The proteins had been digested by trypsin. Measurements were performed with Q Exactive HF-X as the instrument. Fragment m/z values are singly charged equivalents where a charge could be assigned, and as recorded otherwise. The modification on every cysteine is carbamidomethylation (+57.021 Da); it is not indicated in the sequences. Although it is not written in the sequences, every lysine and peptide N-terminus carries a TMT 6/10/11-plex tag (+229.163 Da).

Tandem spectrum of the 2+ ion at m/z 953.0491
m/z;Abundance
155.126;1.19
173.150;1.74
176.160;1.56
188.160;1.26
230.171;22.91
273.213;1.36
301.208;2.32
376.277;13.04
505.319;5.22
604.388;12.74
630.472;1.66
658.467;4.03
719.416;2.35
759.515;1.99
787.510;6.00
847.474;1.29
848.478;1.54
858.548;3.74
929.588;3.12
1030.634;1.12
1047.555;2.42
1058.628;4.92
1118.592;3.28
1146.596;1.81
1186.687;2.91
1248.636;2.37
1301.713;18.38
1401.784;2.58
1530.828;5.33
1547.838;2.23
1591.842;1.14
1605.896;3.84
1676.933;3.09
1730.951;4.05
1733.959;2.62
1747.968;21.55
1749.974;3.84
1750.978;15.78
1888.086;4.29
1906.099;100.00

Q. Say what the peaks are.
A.
m/z 376.277: y1+ +K
m/z 505.319: y2+ +E
m/z 604.388: y3+ +V
m/z 719.416: y4+ +D
m/z 847.474: y5+ +Q
m/z 1047.555: y7+ +AE
m/z 1118.592: y8+ +A
m/z 301.208: b1+ +A
m/z 658.467: b2+ +K
m/z 787.510: b3+ +E
m/z 858.548: b4+ +A
m/z 929.588: b5+ +A
m/z 1058.628: b6+ +E
m/z 1186.687: b7+ +Q
m/z 1301.713: b8+ +D
m/z 273.213: a1+
m/z 630.472: a2+
m/z 759.515: a3+
m/z 1030.634: a6+
m/z 230.171: intact tag

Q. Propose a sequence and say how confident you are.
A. AKEAAEQDVEK
Est. probability: 0.99

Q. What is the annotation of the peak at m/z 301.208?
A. The signal at m/z 301.208 corresponds to b1+, namely the first residue (A), charge 1+.